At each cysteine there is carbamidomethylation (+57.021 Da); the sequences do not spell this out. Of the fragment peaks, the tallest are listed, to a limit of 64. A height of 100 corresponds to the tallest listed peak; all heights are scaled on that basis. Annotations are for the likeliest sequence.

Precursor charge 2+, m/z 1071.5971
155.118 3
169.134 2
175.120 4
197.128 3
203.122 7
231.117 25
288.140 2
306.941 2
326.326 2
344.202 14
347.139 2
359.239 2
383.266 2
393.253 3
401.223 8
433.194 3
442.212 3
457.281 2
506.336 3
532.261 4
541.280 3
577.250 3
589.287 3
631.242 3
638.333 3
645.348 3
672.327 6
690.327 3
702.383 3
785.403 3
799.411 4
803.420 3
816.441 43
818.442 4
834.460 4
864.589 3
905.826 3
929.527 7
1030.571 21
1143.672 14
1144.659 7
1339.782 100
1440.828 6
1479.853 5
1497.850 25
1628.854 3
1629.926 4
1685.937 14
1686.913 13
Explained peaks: 175.120: y1 +R, 359.239: y3 +AL, 816.441: y8, 929.527: y9 +I, 1030.571: y10 +T, 1339.782: y13 +PVL, 1440.828: y14 +T, 1497.850: y15 +G, 231.117: b2 +VM, 344.202: b3 +I, 457.281: b4 +I, 645.348: b6 +GM, 803.420: b8 +GT, 799.411: y8-NH3, 1479.853: y15-H2O, 834.460: y17-H2O++, 785.403: b8-H2O, 203.122: a2, 169.134: int. PV-CO, 197.128: int. PV, 347.139: int. GMGT
Candidates, best first:
  VMIIGMGTPVLTIPMSAAALR: 99%
Chemical formula: C95H168N24O25S3
Calculated mass: 2141.1775 Da
Bond coverage: 11 of 20
Protein match: Enoyl reductase (ER) domain-containing protein (FUG_LOCUS251638, A0A2H3HC02)
Species: Gibberella zeae

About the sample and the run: The sample originates from Fusarium graminearum. Protease: trypsin. MS used: Q Exactive.